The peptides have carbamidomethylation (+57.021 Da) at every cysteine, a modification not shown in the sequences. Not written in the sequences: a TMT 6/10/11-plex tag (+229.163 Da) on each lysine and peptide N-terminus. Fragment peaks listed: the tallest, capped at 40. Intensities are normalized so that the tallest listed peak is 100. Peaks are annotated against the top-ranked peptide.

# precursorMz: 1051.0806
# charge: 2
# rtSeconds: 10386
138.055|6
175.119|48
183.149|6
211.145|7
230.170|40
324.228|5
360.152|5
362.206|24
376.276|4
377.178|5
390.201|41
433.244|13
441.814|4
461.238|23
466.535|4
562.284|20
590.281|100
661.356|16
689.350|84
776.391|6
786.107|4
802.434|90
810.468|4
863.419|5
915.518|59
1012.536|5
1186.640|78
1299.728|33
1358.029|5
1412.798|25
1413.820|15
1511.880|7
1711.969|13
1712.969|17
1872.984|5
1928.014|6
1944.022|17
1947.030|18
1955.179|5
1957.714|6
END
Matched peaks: y1 +R = 175.12, y3 +SD = 377.18, y7 = 776.39, y8 +S = 863.42, y11 +PLL = 1186.64, y12 +I = 1299.73, y16 = 1711.97, b1 +C = 390.20, b2 +A = 461.24, b3 +E = 590.28, b4 +V = 689.35, b5 +I = 802.43, b6 +I = 915.52, b11 = 1412.80, b12 +V = 1511.88, y3-NH3 = 360.15, a1 = 362.21, a2 = 433.24, a3 = 562.28, a4 = 661.36, int IP-CO = 183.15, int IP = 211.15, int IIP = 324.23, cleaved tag = 230.17, y16 isotope = 1712.97
Interpretation: CAEVIIPLLSSVNVSDR 0.99
Molecular formula: C88[13C]4H158N23[15N]O29S | Calculated monoisotopic mass: 2100.1452 Da | Share of listed intensity explained: 88% | Cleavages seen: 12 of 16 | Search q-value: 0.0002 | Protein: Serine/threonine-protein phosphatase 6 regulatory ankyrin repeat subunit B (ANKRD44, Q8N8A2) | Position in protein: 122-138 | Residues the ladder does not order: P7-L9, N13-V14, S15-D16

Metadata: This sample is of Homo sapiens origin. The protease used was trypsin. Fragmentation: HCD; instrument: Q Exactive.